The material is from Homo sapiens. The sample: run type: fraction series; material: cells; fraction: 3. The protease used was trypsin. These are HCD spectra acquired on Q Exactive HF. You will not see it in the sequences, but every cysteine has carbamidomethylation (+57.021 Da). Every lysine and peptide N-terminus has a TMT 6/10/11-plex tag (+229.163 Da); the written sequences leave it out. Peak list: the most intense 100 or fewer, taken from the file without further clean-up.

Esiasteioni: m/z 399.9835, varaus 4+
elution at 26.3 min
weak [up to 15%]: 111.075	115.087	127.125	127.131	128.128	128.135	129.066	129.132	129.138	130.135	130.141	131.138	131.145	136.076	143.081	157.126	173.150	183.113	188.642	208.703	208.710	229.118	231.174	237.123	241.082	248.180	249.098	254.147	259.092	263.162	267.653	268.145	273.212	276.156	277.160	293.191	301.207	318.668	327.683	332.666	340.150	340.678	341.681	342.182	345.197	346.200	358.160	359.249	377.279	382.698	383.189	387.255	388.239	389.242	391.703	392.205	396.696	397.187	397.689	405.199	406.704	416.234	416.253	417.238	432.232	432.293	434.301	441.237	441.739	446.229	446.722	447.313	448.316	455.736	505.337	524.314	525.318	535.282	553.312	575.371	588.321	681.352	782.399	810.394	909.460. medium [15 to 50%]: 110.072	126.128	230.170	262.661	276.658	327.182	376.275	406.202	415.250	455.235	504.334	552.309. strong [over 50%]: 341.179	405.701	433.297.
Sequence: ANHEEVLAAGK
Probability correct: 99%
Calculated mass: 1595.9037 Da
Explained intensity: 83%
Species: Homo sapiens
Neutral mass: 1595.905 Da
Order taken from the database: none
Fragment annotation: [(405.701, "b(5)++"), (341.179, "b(4)++"), (433.297, "y(2)"), (126.128, "tag reporter"), (276.658, "b(3)++"), (415.250, "b(2)"), (376.275, "y(1)"), (552.309, "b(3)"), (110.072, "H immonium"), (406.202, "b(5)++ isotope"), (504.334, "y(3)"), (230.170, "whole tag"), (455.235, "b(6)++"), (129.132, "tag reporter"), (127.131, "tag reporter"), (130.135, "tag reporter"), (128.135, "tag reporter"), (129.138, "tag reporter"), (341.681, "b(4)++ isotope"), (127.125, "tag reporter"), (128.128, "tag reporter"), (131.138, "tag reporter"), (524.314, "a(3)"), (130.141, "tag reporter"), (810.394, "b(5)"), (131.145, "tag reporter"), (434.301, "y(2) isotope"), (277.160, "b(3)++ isotope"), (681.352, "b(4)"), (455.736, "b(6)++ isotope"), (397.187, "b(5)-NH3++"), (332.666, "b(4)-NH3++"), (396.696, "b(5)-H2O++"), (553.312, "b(3) isotope"), (575.371, "y(4)"), (377.279, "y(1) isotope"), (268.145, "b(3)-NH3++"), (535.282, "b(3)-NH3"), (406.704, "b(5)++ 2nd isotope"), (301.207, "b(1)"), (259.092, "EE internal"), (416.253, "b(2) isotope"), (241.082, "EE-H2O internal"), (129.066, "AG internal"), (273.212, "a(1)"), (446.229, "b(6)-H2O++"), (387.255, "a(2)"), (505.337, "y(3) isotope"), (115.087, "AA-CO internal"), (267.653, "b(3)-H2O++"), (359.249, "y(1)-NH3"), (188.642, "y(1)++"), (340.150, "EEV-H2O internal"), (111.075, "H immonium isotope"), (358.160, "EEV internal"), (229.118, "EV internal"), (782.399, "a(5)"), (143.081, "AA internal"), (231.174, "whole tag isotope"), (446.722, "b(6)-NH3++"), (909.460, "b(6)"), (342.182, "b(4)++ 2nd isotope"), (397.689, "b(5)-NH3++ isotope"), (525.318, "a(3) isotope")]